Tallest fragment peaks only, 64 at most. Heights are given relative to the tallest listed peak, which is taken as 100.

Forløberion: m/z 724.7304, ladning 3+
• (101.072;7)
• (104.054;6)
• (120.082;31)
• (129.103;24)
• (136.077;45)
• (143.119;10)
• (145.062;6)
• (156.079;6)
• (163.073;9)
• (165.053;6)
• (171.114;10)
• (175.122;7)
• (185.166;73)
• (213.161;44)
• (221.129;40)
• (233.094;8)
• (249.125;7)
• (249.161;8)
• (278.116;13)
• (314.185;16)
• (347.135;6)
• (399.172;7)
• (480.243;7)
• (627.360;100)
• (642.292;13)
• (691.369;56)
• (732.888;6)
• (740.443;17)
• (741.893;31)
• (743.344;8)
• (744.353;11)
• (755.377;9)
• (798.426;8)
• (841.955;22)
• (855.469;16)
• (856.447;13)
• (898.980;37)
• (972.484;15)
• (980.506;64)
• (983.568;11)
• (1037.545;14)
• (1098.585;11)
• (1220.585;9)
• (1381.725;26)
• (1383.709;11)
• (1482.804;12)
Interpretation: VLYNSITPWDKDIPGQVAR (prob. 0.90)
Formula: C99H154N26O29 | Precursor error: +14.7 ppm | Intensity explained: 72% | Bonds covered: 12 of 18
Peak assignments:
m/z 101.07: immonium Q
m/z 136.08: immonium Y
m/z 143.12: internal VA-CO
m/z 171.11: internal VA
m/z 175.12: y1
m/z 185.17: a2
m/z 213.16: b2
m/z 278.12: internal YN
m/z 314.19: y6^2
m/z 627.36: y6
m/z 642.29: internal PWDKD
m/z 691.37: y12^2
m/z 732.89: y13-H2O^2
m/z 740.44: y7
m/z 741.89: y13^2
m/z 755.38: internal PWDKDI
m/z 798.43: y14^2
m/z 841.96: y15^2
m/z 855.47: y8
m/z 898.98: y16^2
m/z 980.51: y17^2
m/z 983.57: y9
m/z 1098.59: y10
m/z 1381.73: y12
m/z 1482.80: y13

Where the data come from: Sample organism: Desulfofundulus sp. TPOSR. Sample conditions: strain: TPOSR (DSM 110707); genome: GCF_011393055.1; material: cells; treatment: methanol (20 mM) as electron donor; time: mid-exponential phase. Digestion enzyme: trypsin. Fragmentation was carried out by HCD, with Orbitrap Exploris 480 as the instrument.